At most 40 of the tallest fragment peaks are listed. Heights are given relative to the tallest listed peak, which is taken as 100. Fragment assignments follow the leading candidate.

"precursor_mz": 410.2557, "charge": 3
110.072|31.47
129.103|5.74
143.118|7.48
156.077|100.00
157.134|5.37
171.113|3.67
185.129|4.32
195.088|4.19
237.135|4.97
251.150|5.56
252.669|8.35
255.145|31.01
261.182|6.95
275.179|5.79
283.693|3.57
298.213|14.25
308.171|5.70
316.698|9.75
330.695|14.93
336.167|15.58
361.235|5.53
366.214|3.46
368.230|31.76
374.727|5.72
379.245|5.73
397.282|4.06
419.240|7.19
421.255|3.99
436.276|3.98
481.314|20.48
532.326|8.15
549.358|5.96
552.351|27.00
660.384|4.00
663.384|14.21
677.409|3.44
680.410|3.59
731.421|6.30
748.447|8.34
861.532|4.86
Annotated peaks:
156.077,y1 +H
255.145,y2 +V
368.230,y3 +L
481.314,y4 +I
552.351,y5 +A
680.410,y6 +Q
379.245,b3 +KLH
275.179,b5 2+ +GL
677.409,b6 +Q
748.447,b7 +A
374.727,b7 2+
861.532,b8 +I
237.135,y2-H2O
663.384,y6-NH3
361.235,b3-H2O
419.240,b4-NH3
532.326,b5-NH3
660.384,b6-NH3
330.695,b6-NH3 2+
731.421,b7-NH3
366.214,b7-NH3 2+
143.118,int(GL-CO)
157.134,int(AI-CO)
171.113,int(GL)
185.129,int(AI)
195.088,int(HG)
251.150,int(LH)
298.213,int(AIL)
308.171,int(LHG)
397.282,int(AILV)
421.255,int(LHGL)
110.072,H immonium
Best candidate: KLHGLQAILVH (high)
Modified residues: none; Molecular formula: C57H97N17O13; Matched intensity: 87%; Neutral mass: 1227.745 Da; Residues the ladder does not order: K1-H3, G4-L5

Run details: Species sampled: Homo sapiens. The experiment used HCD for fragmentation.